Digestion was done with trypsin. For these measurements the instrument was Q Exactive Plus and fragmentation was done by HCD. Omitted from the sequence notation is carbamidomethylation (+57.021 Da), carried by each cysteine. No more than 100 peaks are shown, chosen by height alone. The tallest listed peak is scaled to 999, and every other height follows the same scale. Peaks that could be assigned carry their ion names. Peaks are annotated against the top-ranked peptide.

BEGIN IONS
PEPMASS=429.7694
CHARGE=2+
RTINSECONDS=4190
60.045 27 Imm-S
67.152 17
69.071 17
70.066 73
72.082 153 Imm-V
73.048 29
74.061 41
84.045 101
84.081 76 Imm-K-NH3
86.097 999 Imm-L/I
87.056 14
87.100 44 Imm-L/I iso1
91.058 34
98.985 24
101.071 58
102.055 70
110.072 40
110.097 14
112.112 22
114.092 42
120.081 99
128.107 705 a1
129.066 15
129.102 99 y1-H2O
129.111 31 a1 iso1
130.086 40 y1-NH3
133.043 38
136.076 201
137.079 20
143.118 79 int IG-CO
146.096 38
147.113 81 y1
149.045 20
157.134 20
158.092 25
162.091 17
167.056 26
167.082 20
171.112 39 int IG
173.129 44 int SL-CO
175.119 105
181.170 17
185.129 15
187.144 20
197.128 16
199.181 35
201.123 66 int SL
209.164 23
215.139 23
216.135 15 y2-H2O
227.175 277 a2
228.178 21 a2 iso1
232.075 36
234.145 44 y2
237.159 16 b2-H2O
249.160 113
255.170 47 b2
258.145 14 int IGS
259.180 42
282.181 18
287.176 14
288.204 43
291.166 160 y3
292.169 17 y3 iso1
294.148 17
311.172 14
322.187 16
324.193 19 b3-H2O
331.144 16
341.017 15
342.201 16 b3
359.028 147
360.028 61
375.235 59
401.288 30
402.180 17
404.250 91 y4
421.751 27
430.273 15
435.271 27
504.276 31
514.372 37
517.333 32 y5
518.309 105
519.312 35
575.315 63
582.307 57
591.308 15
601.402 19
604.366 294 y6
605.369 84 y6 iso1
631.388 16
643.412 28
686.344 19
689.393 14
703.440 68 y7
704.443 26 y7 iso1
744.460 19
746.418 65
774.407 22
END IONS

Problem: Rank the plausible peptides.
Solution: [Acetyl]-LVSLIGSK
Confidence: very likely
Other candidates: none

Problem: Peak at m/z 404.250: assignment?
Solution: At m/z 404.250 the ion is y4, which denotes the last 4 residues (IGSK), charge 1+.